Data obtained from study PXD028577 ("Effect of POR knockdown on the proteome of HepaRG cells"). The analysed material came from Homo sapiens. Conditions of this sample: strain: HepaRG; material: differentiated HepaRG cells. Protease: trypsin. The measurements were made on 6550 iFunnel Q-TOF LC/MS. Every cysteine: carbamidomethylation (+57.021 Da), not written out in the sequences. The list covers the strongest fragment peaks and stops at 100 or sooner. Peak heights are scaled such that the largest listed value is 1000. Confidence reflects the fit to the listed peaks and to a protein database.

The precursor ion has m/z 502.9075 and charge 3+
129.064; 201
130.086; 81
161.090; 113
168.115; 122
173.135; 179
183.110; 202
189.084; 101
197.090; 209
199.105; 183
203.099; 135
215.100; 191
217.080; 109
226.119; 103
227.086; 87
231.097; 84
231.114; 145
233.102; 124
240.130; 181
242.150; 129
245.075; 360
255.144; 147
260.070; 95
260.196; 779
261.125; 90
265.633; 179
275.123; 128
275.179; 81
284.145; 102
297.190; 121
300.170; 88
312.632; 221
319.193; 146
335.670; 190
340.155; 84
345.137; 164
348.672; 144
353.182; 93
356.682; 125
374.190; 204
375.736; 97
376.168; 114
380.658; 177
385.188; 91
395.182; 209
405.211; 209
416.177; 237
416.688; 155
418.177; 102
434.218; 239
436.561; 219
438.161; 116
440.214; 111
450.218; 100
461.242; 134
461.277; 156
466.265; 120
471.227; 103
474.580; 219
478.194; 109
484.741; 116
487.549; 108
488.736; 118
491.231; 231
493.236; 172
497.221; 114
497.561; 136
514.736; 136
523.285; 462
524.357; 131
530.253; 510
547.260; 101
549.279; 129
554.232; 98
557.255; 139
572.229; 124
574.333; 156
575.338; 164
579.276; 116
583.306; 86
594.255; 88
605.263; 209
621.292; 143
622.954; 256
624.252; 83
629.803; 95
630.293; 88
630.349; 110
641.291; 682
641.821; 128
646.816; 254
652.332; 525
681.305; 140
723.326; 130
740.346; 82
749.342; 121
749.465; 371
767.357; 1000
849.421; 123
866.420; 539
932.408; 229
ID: TEQGPQVDETQFK
Assignment confidence: 0.99
Theoretical neutral mass: 1505.6998 Da
Mass error: +0.6 ppm
Intensity explained: 27%
Bonds covered: 6 of 12
Precursor neutral mass: 1505.701 Da
Fragment ions: {"523.285": "y4", "652.332": "y5", "767.357": "y6", "866.420": "y7", "231.097": "b2", "416.177": "b4", "641.291": "b6", "740.346": "b7", "130.086": "y1-NH3", "405.211": "y3-NH3", "749.342": "y6-H2O", "488.736": "y8-H2O^2", "629.803": "y11-H2O^2", "630.293": "y11-NH3^2", "624.252": "b6-NH3", "723.326": "b7-NH3", "203.099": "a2", "440.214": "int(PQVD)"}